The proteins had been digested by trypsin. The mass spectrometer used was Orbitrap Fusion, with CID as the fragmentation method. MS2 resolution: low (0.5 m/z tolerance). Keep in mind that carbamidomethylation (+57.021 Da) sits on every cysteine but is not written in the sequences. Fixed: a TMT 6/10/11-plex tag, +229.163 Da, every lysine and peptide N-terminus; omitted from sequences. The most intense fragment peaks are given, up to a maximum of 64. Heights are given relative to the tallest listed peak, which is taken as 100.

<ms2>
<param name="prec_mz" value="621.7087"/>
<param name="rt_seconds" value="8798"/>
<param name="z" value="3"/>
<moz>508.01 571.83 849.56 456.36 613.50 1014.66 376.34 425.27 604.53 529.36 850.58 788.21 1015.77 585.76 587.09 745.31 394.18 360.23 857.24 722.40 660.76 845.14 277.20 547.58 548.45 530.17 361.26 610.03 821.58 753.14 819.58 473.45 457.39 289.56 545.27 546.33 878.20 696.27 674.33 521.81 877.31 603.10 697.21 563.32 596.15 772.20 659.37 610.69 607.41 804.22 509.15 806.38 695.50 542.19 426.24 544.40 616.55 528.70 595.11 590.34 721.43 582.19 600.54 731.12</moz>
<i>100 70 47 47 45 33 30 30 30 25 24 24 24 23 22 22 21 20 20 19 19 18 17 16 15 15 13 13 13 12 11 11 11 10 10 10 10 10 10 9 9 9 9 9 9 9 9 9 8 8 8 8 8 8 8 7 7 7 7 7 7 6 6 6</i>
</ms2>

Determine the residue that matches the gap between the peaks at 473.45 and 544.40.
A gap of 70.95 fits alanine (A), residue mass 71.04.

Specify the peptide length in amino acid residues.
Residues: 15.

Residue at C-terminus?
Arginine, symbol R.

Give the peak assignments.
360.23 = y3, 456.36 = b2, 457.39 = b2 isotope, 473.45 = y4, 508.01 = y9++, 544.40 = y5, 571.83 = y10++, 587.09 = b9++, 607.41 = y11++, 660.76 = b10++, 674.33 = y6-NH3, 721.43 = b5, 788.21 = b13++, 845.14 = b14++, 849.56 = b6, 850.58 = b6 isotope, 1014.66 = y9, 1015.77 = y9 isotope

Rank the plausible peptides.
LIPPAQPILM(ox)ALANR (high, 99%)

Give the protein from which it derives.
Nucleolar protein 11 C-terminal domain-containing protein (PAPYR_7972, A0ABQ8UBL1), residues 71 to 85.

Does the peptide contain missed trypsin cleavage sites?
No site was missed.

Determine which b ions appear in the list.
b2, b5, b6, b9, b10, b13 and b14.